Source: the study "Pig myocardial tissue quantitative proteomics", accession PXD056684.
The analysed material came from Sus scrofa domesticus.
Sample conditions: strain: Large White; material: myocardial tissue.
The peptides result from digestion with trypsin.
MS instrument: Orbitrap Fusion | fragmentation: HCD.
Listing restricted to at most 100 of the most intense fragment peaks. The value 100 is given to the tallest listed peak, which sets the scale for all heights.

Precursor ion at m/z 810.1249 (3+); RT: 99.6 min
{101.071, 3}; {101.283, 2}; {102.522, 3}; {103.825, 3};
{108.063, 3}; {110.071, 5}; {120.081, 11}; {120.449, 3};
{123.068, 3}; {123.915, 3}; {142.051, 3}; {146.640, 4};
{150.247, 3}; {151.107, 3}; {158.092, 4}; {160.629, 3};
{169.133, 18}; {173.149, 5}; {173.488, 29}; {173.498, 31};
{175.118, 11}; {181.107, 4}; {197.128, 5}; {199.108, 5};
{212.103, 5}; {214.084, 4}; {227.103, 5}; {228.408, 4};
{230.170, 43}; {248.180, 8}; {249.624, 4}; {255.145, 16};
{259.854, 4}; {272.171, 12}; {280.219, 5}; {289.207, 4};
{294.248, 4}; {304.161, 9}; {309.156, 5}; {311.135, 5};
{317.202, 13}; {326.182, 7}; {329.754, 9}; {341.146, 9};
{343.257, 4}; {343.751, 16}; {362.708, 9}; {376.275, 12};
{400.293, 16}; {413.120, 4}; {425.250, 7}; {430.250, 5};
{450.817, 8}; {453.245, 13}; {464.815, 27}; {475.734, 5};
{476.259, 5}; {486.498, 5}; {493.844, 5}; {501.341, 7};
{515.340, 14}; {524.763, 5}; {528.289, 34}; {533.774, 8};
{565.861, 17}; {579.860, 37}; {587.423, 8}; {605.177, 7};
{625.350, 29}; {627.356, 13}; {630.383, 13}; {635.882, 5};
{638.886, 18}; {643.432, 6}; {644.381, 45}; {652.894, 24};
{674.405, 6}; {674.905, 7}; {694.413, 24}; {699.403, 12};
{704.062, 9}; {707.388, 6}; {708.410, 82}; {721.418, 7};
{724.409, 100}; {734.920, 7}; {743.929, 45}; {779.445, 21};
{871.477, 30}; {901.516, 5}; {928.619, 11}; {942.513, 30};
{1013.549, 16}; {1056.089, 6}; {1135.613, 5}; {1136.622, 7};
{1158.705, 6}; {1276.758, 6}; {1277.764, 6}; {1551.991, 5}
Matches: {"[TMT6plex]-K[TMT6plex]VLETEEQAAFPVGGAAPR": 0.99}
Mods: a TMT 6/10/11-plex tag on the N-terminus and a TMT 6/10/11-plex tag on K1
Matched peaks: 101.071 = Imm-Q, 120.081 = Imm-F, 158.092 = y1-NH3, 169.133 = int. PV-CO, 175.118 = y1, 197.128 = int. PV, 230.170 = tag ion, 255.145 = y2-NH3, 272.171 = y2, 326.182 = y3-NH3, 343.751 = b2^2+, 362.708 = y8^2+, 400.293 = b3^2+, 453.245 = int. PVGGAA, 464.815 = b4^2+, 515.340 = b5^2+, 528.289 = y6, 579.860 = b6^2+, 587.423 = b1, 627.356 = y7, 644.381 = b7^2+, 699.403 = b8-H2O^2+, 707.388 = y8-NH3, 708.410 = b8^2+, 724.409 = y8, 734.920 = b9-H2O^2+, 743.929 = b9^2+, 779.445 = b10^2+, 871.477 = y9, 901.516 = b12^2+, 928.619 = b4, 942.513 = y10, 1013.549 = y11, 1158.705 = b6